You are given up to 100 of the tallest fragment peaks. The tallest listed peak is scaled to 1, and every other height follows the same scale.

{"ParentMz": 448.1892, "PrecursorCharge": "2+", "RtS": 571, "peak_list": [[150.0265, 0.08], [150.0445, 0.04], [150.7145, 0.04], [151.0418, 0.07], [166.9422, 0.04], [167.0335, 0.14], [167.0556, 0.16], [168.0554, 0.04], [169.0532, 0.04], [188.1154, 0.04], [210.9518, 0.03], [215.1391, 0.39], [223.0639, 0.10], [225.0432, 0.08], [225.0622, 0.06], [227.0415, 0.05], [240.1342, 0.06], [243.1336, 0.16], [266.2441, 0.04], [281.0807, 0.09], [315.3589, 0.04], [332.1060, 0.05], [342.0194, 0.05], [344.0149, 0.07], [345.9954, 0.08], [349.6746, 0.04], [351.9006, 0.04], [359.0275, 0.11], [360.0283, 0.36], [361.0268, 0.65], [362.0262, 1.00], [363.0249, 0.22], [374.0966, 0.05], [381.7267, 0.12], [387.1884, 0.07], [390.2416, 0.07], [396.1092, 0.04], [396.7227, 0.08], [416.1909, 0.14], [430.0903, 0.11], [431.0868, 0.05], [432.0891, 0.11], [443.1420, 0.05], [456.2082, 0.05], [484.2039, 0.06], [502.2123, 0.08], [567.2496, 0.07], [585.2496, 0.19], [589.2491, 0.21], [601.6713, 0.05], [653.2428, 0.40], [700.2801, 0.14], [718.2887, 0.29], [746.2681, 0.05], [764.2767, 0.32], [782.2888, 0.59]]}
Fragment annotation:
ion	m/z
a2	215.1391
b2	243.1336
y2	281.0807
int. EKE	387.1884
y3	396.1092
p-CH4SO++	416.1909
int. EKED	502.2123
y5-CH4SO	589.2491
y5	653.2428
y6-CH4SO	718.2887
y6-H2O	764.2767
y6	782.2888
Proposed sequence: IEKEDM(ox)D, probability 0.95
Modified residues: oxidation on M6; Molecular formula: C35H58N8O17S; Source protein: Fructose-1,6-bisphosphate aldolase/phosphatase (fbp, O67659); Protein's organism: Aquifex aeolicus; Order taken from the database: K3-E4, M6-D7

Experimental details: Source organism: Aquifex aeolicus. Recorded for this sample: strain: VF5; material: cells; medium: SME mineral medium with H2/CO2 and thiosulfate; time: late exponential phase; extract: soluble fraction. The digest was prepared with trypsin. Precursors were fragmented using HCD; instrument: Q Exactive.